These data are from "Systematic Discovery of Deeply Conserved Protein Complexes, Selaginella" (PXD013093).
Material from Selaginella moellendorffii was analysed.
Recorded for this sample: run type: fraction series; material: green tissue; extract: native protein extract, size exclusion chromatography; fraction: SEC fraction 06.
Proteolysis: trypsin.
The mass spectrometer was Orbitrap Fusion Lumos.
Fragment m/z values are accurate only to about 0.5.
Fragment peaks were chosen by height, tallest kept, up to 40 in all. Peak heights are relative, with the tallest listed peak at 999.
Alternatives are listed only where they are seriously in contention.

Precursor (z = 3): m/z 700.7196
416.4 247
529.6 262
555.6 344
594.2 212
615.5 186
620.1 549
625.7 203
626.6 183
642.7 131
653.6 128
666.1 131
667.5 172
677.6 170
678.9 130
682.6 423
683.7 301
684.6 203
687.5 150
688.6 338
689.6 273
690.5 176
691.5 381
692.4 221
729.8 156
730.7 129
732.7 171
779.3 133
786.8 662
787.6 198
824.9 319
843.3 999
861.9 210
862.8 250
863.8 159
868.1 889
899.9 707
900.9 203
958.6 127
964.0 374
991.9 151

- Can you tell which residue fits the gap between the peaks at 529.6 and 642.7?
  A difference of 113.1 is observed; it matches leucine or isoleucine (L/I), residue mass 113.1.

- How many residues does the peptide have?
  Peptide length = 18 residues.

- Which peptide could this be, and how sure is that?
  ALRPSQLEDVEYGLLLQR
Est. probability: 0.99
Competing matches: none

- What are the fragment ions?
  843.3: b15^2+, 899.9: b16^2+, 786.8: b14^2+, 620.1: b11^2+, 964.0: b17^2+, 555.6: b10^2+, 529.6: y4, 862.8: y7, 416.4: y3, 863.8: y7 M+1, 991.9: y8, 642.7: y5, 653.6: b6, 958.6: y16^2+

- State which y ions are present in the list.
  y3, y4, y5, y7, y8 and y16.